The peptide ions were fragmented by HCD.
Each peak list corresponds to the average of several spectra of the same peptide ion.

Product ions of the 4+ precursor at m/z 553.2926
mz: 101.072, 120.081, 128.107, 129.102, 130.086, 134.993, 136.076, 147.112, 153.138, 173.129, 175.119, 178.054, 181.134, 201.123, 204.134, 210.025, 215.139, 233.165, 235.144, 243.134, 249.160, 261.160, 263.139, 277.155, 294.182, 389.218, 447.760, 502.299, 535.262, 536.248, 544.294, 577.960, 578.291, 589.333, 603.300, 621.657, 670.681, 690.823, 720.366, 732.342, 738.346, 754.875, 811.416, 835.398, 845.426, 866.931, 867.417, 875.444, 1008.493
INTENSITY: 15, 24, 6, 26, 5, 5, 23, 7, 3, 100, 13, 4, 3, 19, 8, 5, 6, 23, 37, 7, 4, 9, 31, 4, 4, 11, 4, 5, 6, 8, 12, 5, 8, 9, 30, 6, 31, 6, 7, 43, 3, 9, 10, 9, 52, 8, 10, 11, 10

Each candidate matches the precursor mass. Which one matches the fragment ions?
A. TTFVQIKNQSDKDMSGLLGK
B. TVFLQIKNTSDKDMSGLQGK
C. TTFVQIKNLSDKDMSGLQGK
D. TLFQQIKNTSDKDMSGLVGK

(B)
b and y ions matched to peaks: 2 for A, 13 for B, 7 for C and 3 for D.

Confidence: 99%
Labelled peaks:
m/z 173.129: a2
m/z 670.681: y18(3+)
m/z 129.102: y1-H2O
m/z 120.081: imm F
m/z 233.165: FL-CO internal
m/z 201.123: b2
m/z 101.072: imm Q
m/z 389.218: FLQ internal
m/z 875.444: y16(2+)
m/z 811.416: b14(2+)
m/z 835.398: y8
m/z 589.333: b5
m/z 261.160: FL internal
m/z 754.875: y14(2+)
m/z 204.134: y2
m/z 866.931: y16-NH3(2+)
m/z 147.112: y1
m/z 720.366: y7
m/z 690.823: y13(2+)
m/z 621.657: y17(3+)
m/z 502.299: y5
m/z 130.086: y1-NH3